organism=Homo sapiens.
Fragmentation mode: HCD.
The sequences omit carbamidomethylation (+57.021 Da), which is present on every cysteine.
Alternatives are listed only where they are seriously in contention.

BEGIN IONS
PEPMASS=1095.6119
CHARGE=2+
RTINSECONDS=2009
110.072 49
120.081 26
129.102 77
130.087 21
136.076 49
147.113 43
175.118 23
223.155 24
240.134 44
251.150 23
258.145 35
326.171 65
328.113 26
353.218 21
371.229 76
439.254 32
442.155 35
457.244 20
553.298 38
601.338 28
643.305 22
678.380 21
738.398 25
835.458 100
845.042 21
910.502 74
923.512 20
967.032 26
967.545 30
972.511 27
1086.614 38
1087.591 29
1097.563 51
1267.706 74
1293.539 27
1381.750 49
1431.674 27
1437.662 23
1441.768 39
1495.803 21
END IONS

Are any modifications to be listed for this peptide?
No modifications to list.

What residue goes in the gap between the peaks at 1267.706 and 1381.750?
Observed 114.044, residue mass 114.043, matched to asparagine (N).

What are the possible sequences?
{"EKLPLDINPVVHPHGHIFK": 0.99}

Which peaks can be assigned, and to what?
y7 = 835.458 | y1-H2O = 129.102 | b3 = 371.229 | y16²⁺ = 910.502 | y11 = 1267.706 | int PLD = 326.171 | imm H = 110.072 | y12 = 1381.750 | b2-H2O = 240.134 | y1 = 147.113 | precursor-H2O²⁺ = 1086.614 | int PLDIN = 553.298 | b2 = 258.145 | int LPLD = 439.254 | y5 = 601.338 | y8 = 972.511 | y17²⁺ = 967.032 | imm F = 120.081 | y6 = 738.398 | int HI-CO = 223.155 | int HI = 251.150 | b12²⁺ = 678.380 | y1-NH3 = 130.087 | b3-H2O = 353.218 | b8 = 923.512

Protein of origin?
Tubulin--tyrosine ligase-like protein 12 (TTLL12, Q14166), residues 288 to 306.

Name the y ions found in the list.
y1, y5, y6, y7, y8, y11, y12, y16 and y17.